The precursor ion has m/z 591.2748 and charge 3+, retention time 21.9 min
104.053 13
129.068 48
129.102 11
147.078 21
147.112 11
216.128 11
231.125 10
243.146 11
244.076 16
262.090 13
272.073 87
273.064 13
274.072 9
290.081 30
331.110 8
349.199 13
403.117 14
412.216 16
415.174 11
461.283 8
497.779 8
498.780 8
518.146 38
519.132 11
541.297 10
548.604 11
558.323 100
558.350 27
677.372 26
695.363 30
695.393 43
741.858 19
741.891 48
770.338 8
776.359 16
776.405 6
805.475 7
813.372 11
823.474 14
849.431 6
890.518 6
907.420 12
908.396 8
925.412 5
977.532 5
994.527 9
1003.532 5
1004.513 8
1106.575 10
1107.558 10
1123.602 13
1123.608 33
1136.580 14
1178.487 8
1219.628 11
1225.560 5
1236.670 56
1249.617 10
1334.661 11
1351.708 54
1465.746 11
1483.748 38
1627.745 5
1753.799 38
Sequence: EC[+57.0215]MDLEGNKHPINSK, probability 99%
Molecular formula: C72H118N22O26S2
Share of listed intensity explained: 53%
Cleavages seen: 9 of 14
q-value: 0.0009
Fragment assignments: immonium M 104.053 | y1-H2O+ 129.102 | y1+ 147.112 | internal NK 243.146 | a2+ 262.090 | b2-H2O+ 272.073 | b2+ 290.081 | b3-H2O+ 403.117 | y9++ 497.779 | b4-H2O+ 518.146 | y5-NH3+ 541.297 | y5+ 558.323 | y6-H2O+ 677.372 | y6+ 695.393 | y13++ 741.858 | y7-H2O+ 805.475 | b14++ 813.372 | y7+ 823.474 | y9-NH3+ 977.532 | y9+ 994.527 | y10-NH3+ 1106.575 | y10+ 1123.602 | y11-NH3+ 1219.628 | y11+ 1236.670 | y12-NH3+ 1334.661 | y12+ 1351.708

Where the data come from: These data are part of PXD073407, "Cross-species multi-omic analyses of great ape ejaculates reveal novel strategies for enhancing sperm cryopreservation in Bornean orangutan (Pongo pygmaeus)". Organisms in this study: Pan troglodytes and Pongo pygmaeus. The protease here was trypsin. Mass spectrometer used: Orbitrap Fusion.